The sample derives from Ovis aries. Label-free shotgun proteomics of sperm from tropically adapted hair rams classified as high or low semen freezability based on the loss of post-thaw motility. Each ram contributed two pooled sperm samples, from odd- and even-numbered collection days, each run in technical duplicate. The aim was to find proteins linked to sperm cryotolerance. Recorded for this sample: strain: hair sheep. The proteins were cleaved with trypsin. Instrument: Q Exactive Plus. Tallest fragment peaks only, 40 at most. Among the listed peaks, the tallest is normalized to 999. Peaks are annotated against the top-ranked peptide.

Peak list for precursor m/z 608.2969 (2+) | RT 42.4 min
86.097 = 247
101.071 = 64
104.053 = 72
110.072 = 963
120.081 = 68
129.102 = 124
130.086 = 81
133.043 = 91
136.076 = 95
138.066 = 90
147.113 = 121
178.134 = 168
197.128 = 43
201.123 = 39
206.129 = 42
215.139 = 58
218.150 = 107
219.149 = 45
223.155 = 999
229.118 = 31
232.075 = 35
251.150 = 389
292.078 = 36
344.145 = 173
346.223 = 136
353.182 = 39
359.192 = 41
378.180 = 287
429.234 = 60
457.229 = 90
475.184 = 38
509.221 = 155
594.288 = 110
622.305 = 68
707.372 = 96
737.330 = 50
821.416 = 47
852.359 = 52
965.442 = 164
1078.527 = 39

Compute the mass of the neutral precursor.
Evaluating 2 × (m/z − 1.00728) gives 1214.579 Da.

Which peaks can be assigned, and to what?
* 223.155 = a2
* 110.072 = imm H
* 251.150 = b2
* 378.180 = y3
* 86.097 = imm L/I
* 344.145 = internal LDD
* 965.442 = y8
* 509.221 = y4
* 346.223 = b3-H2O
* 129.102 = y1-H2O
* 147.113 = y1
* 594.288 = b5
* 218.150 = y2
* 707.372 = b6
* 133.043 = imm C(cam)
* 457.229 = internal ILDD
* 130.086 = y1-NH3
* 104.053 = imm M
* 622.305 = y5
* 852.359 = y7
* 737.330 = y6
* 1078.527 = y9
* 201.123 = y2-NH3
* 475.184 = internal DDIM
* 292.078 = internal MC(cam)
* 232.075 = internal C(cam)A
* 229.118 = internal LD

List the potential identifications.
HILDDIMC(cam)AK
Certainty: confident, 99%

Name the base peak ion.
For m/z 223.155, the assignment is a2: the first 2 residues (HI), charge 1+, minus CO.